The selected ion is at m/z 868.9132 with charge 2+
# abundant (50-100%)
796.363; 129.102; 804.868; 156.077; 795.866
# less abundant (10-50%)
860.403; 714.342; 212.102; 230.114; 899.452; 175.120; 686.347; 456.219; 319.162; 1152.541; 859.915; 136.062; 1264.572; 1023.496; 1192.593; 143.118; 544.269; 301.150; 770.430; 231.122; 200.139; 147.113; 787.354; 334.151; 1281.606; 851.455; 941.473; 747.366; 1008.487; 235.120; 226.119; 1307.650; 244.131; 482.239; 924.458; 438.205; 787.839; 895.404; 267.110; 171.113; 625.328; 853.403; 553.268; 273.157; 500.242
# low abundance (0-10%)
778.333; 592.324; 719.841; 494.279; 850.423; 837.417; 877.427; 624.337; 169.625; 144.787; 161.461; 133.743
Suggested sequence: GLEREEARPNEHGDK [65%] or GIEREEARPNEHGDK [20%]
Neutral mass: 1735.812 Da
Annotated peaks for the first candidate: y1-H2O (129.102), a2 (143.118), y1 (147.113), b2 (171.113), int. PN (212.102), y2-H2O (244.131), int. EH (267.110), y3-H2O (301.150), y3 (319.162), y4-H2O (438.205), y4 (456.219), a6 (686.347), b6 (714.342), b14-NH3++ (787.354), b14++ (795.866), y7 (796.363), precursor-H2O++ (859.915), precursor-NH3++ (860.403), b8-NH3 (924.458), b8 (941.473), y9 (1023.496), y10 (1152.541)

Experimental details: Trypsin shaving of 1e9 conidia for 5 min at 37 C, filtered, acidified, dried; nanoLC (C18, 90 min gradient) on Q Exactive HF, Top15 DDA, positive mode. Sample conditions: material: conidial surface peptides (trypsin shaving); medium: potato dextrose agar. The proteins had been digested by trypsin. Measurements were performed with Q Exactive HF as the instrument.